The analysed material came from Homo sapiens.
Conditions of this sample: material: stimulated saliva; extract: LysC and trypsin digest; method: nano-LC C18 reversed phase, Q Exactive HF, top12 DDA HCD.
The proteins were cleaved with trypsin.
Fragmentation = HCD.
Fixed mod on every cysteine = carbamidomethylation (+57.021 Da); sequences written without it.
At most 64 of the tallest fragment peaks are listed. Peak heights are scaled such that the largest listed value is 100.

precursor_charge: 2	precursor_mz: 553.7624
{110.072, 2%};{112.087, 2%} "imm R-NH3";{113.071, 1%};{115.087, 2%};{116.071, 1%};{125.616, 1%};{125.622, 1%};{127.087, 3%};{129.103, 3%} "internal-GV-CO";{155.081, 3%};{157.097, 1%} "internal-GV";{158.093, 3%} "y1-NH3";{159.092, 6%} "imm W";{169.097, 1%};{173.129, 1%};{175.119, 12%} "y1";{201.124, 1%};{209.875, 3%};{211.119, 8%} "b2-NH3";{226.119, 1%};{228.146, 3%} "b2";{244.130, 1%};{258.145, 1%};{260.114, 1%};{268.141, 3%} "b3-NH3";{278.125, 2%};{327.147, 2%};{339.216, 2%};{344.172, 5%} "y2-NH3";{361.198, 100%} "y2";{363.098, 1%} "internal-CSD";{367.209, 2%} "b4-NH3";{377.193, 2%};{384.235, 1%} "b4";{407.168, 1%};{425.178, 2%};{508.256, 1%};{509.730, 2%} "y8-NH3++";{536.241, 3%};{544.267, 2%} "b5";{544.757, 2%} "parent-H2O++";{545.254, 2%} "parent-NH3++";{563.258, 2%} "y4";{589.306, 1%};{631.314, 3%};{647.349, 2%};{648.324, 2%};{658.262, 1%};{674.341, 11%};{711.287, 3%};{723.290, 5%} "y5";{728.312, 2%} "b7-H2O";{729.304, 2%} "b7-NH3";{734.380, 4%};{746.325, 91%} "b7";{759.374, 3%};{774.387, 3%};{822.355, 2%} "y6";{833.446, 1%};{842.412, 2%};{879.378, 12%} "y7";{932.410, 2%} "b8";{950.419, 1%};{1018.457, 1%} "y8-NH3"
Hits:
#1 ARGVCSDWR (prob. 99%)
Monoisotopic mass: 1105.5087 Da; Bonds covered: 6 of 8; From protein: Mucin-5B (MUC5B, Q9HC84)